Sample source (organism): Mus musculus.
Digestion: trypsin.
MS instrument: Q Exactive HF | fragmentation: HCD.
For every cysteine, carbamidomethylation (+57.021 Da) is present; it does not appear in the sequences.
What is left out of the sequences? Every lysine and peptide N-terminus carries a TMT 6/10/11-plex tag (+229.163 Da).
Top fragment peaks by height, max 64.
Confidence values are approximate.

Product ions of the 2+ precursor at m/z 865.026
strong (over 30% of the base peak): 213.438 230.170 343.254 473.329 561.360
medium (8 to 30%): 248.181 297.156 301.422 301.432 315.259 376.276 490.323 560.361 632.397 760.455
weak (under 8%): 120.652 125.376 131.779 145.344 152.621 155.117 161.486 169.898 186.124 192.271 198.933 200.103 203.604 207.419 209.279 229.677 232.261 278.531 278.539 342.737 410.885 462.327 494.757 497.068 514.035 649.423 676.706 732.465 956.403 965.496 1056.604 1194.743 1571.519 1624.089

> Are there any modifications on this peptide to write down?
No modifications to list.

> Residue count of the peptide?
12 residues long.

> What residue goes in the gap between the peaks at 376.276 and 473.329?
It works out to 97.053, which fits proline (P) (residue mass 97.053).

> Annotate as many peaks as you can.
376.276: y_1 +K; 473.329: y_2 +P; 560.361: y_3 +S; 343.254: b_1 +L; 490.323: b_2 +F; 561.360: b_3 +A; 632.397: b_4 +A; 760.455: b_5 +Q; 1056.604: b_8 +PAQ; 315.259: a_1; 462.327: a_2; 732.465: a_5; 200.103: internal AQ; 297.156: internal AQP; 230.170: whole tag

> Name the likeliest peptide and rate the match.
LFAAQPAQLSPK
Confidence: firm

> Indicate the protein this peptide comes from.
Pleckstrin homology domain-containing family H member 1 (Plekhh1, Q80TI1), residues 1223 to 1234.

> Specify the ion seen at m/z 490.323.
The annotation at m/z 490.323 is b_2, which stands for the first 2 residues (LF), charge 1+.